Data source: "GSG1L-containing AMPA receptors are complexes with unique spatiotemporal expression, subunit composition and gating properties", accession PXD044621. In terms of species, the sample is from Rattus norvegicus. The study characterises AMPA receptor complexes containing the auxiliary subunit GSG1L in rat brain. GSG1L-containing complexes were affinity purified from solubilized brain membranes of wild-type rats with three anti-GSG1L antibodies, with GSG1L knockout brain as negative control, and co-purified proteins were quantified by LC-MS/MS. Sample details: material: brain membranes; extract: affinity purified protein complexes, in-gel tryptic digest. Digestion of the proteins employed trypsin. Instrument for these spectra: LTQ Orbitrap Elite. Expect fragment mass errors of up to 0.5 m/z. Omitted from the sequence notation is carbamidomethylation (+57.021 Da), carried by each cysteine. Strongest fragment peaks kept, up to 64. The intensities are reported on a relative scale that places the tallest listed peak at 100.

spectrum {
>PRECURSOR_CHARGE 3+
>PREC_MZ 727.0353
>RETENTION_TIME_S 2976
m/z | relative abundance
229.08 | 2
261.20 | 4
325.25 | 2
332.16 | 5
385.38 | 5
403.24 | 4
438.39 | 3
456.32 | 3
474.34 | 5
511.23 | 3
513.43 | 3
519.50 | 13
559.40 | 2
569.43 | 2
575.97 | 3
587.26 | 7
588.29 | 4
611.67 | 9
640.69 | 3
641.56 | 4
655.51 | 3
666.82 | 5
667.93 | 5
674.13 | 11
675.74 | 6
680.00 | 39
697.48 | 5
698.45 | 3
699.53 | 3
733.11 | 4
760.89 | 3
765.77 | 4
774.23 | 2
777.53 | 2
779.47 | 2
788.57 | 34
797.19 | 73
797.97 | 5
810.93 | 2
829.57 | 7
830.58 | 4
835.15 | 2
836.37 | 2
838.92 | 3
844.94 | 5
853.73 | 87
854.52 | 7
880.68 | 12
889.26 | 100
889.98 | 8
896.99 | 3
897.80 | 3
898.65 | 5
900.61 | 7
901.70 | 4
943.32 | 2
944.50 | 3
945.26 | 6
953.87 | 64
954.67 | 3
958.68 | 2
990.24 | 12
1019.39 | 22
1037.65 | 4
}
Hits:
  AAMEALQS[Formyl]QALHATSQQPLR [good]
Modifications: formylation on S8
Elemental formula: C91H151N29O31S
Error: -0.5 ppm
Intensity explained: 70%
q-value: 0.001
From protein: Septin-8 (Septin8, B0BNF1)
Protein positions: 403-422
Species: Rattus norvegicus
Neutral mass: 2178.084 Da
Fragment ions: y3+ +PLR 385.38, y4+ +Q 513.43, y5+ +Q 641.56, y7+ +TS 829.57, y8+ +A 900.61, y9+ +H 1037.65, y9++ 519.50, y10++ +L 575.97, y11++ +A 611.67, y13++ +S[Formyl]Q 733.11, y14++ +Q 797.19, y15++ +L 853.73, y16++ +A 889.26, y17++ +E 953.87, y18++ +M 1019.39, y18+++ 680.00, b4+ 403.24, b5+ +A 474.34, b5-H2O+ 456.32, y18-H2O+++ or y18-NH3+++ 674.13, y8+ M+1 901.70